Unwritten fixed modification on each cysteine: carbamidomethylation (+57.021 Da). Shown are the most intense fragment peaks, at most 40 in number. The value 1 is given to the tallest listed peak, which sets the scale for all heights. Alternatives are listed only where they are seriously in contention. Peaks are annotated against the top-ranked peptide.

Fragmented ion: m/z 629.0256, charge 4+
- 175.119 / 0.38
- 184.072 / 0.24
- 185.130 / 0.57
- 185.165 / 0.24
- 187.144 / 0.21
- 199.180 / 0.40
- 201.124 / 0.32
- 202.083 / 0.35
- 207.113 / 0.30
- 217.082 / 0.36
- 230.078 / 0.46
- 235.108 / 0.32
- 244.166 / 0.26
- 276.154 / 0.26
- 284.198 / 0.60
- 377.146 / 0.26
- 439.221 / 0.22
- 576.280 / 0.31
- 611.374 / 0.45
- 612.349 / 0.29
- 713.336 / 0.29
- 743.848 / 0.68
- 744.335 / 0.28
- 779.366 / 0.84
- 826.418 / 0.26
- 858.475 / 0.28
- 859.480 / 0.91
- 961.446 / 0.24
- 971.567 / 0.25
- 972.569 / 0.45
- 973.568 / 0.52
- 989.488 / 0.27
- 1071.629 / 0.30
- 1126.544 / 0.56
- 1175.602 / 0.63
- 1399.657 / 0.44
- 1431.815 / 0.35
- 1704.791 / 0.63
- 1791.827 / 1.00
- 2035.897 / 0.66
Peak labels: y2 +EK at 276.154, y3 +Y at 439.221, y4 +H at 576.280, y5 +H at 713.336, y6 +L at 826.418, y7 +Y at 989.488, y8 +H at 1126.544, y10 +SW at 1399.657, y11(2+) +S at 743.848, y12(2+) +A at 779.366, y13 +F at 1704.791, y14 +S at 1791.827, y16 +DE at 2035.897, b2 +ND at 230.078, b3 +F at 377.146, a2 at 202.083, internal SF-CO at 207.113, internal TD at 217.082, internal SF at 235.108
Likeliest peptide: NDFTDESFASSWHYLHHYEK 99%
Formula: C115H149N29O36; Monoisotopic mass: 2512.0720 Da; Precursor mass error: +0.5 ppm; Bonds covered: 15 of 19; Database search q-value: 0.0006; Protein's organism: Danio rerio; Precursor neutral mass: 2512.073 Da

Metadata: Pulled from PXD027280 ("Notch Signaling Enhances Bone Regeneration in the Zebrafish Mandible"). Sample source (organism): Danio rerio. Conditions of this sample: material: regenerating mandible tissue. The digesting enzyme was trypsin. Instrument: Q Exactive HF. Fragment m/z values are singly charged equivalents where a charge could be assigned, and as recorded otherwise.